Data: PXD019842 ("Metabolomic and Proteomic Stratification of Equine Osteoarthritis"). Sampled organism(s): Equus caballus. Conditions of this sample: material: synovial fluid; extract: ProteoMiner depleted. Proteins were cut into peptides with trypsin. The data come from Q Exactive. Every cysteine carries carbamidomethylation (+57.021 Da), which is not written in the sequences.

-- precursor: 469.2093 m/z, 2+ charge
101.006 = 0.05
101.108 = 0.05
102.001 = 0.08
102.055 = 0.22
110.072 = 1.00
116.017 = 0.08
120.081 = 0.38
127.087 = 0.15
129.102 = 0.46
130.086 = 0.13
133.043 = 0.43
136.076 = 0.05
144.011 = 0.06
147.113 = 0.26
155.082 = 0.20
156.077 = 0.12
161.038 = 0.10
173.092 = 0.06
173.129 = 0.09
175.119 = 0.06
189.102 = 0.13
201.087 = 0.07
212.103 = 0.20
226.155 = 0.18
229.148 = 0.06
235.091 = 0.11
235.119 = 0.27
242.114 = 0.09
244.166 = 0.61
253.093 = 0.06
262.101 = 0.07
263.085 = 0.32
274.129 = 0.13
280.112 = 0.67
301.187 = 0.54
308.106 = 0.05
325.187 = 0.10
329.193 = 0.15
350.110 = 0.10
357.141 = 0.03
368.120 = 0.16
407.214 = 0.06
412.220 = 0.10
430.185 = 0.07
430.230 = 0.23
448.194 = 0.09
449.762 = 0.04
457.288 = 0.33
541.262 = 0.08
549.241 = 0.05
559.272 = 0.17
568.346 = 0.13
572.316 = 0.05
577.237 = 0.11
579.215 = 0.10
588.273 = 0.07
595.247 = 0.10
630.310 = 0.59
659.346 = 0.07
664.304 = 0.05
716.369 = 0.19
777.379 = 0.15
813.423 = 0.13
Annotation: 101.108 immonium K, 102.055 immonium E, 120.081 immonium F, 129.102 y1-H2O, 130.086 y1-NH3, 133.043 a1, 147.113 y1, 226.155 y2-H2O, 244.166 y2, 280.112 a2, 301.187 y3, 308.106 b2, 412.220 y4-H2O, 430.230 y4, 541.262 y5-H2O, 559.272 y5, 630.310 y6, 777.379 y7
Top candidate: CFAEEGPK
Estimated probability: 0.99
Other contenders: none in contention
Mods: only the fixed ones | Molecular formula: C40H60N10O14S | Bonds covered: 7 of 7 | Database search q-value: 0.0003 | Protein: Albumin (ALB, P35747) | Position in protein: 590-597 | Protein's organism: Equus caballus | Neutral mass: 936.404 Da | Termini: one end was not made by the enzyme | Order taken from the database: none